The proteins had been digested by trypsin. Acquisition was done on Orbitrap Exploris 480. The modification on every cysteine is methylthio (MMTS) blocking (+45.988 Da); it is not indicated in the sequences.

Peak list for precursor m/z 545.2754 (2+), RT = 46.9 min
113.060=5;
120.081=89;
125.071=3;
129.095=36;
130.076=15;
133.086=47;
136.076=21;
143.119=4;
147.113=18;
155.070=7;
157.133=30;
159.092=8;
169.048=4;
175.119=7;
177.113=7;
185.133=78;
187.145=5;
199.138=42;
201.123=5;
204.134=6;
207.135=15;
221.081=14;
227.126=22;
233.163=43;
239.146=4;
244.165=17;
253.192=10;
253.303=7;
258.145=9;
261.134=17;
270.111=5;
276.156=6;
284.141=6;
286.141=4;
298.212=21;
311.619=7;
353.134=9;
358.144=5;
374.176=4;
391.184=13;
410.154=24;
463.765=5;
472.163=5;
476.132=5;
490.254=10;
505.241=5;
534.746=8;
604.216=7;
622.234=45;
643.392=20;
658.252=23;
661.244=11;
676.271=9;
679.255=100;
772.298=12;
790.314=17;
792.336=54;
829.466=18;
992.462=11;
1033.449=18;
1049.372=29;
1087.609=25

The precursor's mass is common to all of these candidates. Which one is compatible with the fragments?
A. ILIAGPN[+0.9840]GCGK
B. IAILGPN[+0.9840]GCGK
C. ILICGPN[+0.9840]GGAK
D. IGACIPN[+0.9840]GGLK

B, peptide IAILGPN[+0.9840]GCGK.

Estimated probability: 0.98
Assigned peaks: 147.113 is y1, 157.133 is a2, 204.134 is y2, 298.212 is b3, 311.619 is y6^2, 353.134 is y3, 410.154 is y4, 622.234 is y6, 679.255 is y7, 792.336 is y8